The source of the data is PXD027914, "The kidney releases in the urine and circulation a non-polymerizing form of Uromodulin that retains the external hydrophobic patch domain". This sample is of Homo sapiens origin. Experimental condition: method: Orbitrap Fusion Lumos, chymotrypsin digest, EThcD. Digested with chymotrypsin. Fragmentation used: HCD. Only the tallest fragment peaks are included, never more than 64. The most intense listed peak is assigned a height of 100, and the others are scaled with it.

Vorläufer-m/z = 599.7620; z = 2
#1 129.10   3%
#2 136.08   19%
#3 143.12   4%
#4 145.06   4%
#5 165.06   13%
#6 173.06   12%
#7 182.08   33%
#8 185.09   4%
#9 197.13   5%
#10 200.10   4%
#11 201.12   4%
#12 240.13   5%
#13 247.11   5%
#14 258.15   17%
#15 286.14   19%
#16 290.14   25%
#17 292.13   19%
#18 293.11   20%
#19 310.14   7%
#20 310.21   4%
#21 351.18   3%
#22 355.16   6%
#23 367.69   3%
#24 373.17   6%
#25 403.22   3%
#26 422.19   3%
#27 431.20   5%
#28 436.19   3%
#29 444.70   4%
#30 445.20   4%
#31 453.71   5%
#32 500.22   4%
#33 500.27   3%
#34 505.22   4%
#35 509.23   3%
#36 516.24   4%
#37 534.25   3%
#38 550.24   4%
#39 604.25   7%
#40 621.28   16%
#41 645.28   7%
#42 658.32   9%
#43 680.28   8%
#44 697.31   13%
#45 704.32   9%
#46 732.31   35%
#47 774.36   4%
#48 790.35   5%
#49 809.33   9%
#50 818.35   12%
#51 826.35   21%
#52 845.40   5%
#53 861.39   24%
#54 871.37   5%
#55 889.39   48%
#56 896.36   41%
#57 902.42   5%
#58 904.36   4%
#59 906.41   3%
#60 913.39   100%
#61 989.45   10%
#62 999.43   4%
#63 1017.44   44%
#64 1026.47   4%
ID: DGLSERC[+57.0215]AQY
Confidence: almost certain, 99%
Mods: carbamidomethylation on C7
Formula: C48H75N15O19S
Calculated mass: 1197.5084 Da
Precursor error: +0.8 ppm
Cleavages seen: 8 of 9
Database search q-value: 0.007
Precursor neutral mass: 1197.509 Da
Peak annotations:
ion	m/z
y1	182.08
y2	310.14
y5	697.31
y6	826.35
y7	913.39
y8	1026.47
b2	173.06
b3	286.14
b4	373.17
b6	658.32
b7	818.35
b8	889.39
b8^2+	445.20
b9	1017.44
b9^2+	509.23
y2-H2O	292.13
y2-NH3	293.11
y5-NH3	680.28
y6-NH3	809.33
y7-NH3	896.36
y8-NH3^2+	505.22
b4-H2O	355.16
b8-H2O	871.37
b8-H2O^2+	436.19
b9-H2O	999.43
b9-H2O^2+	500.22
a2	145.06
a3	258.15
a7	790.35
a8	861.39
a9	989.45
int. AQ	200.10
int. LS	201.12
int. RC[+57.0215]AQ	516.24
imm Y	136.08